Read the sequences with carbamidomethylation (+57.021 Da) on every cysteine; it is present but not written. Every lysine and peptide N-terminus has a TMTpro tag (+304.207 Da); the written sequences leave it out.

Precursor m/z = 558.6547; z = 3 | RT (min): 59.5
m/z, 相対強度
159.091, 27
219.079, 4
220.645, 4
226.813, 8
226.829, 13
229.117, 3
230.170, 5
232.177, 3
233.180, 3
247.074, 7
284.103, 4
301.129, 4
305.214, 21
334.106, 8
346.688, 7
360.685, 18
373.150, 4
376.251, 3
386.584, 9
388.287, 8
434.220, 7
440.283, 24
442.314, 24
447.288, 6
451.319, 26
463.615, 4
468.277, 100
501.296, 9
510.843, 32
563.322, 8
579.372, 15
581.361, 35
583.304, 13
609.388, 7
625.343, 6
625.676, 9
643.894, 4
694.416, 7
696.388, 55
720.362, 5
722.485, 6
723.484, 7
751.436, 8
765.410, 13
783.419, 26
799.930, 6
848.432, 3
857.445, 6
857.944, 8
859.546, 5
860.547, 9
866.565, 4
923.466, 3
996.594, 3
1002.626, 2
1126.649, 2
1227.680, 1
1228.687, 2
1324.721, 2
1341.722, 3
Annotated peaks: 451.32 -> y(1) | 609.39 -> y(3) | 583.30 -> b(2) | 720.36 -> b(3) | 360.69 -> b(3)^2 | 434.22 -> b(4)^2 | 305.21 -> cleaved tag
Peptide: DYHFVVSAK (probable)
Theoretical neutral mass: 1672.9434 Da
Error: -0.7 ppm
Share of listed intensity explained: 14%
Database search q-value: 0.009
Measured neutral mass: 1672.942 Da

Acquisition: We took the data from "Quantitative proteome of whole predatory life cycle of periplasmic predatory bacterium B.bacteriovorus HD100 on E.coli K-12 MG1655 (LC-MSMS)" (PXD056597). The specimen is from Bdellovibrio bacteriovorus HD100. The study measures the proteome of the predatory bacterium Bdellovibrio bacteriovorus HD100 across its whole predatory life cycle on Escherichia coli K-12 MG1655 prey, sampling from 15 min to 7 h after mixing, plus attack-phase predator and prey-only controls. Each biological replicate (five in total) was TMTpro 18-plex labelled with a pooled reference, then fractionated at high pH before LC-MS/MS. Experimental condition: strain: HD100 and K-12 MG1655; material: cell pellet; genotype: wild type; medium: Ca/HEPES buffer. Protease used: trypsin. Instrument of acquisition: Orbitrap Fusion Lumos.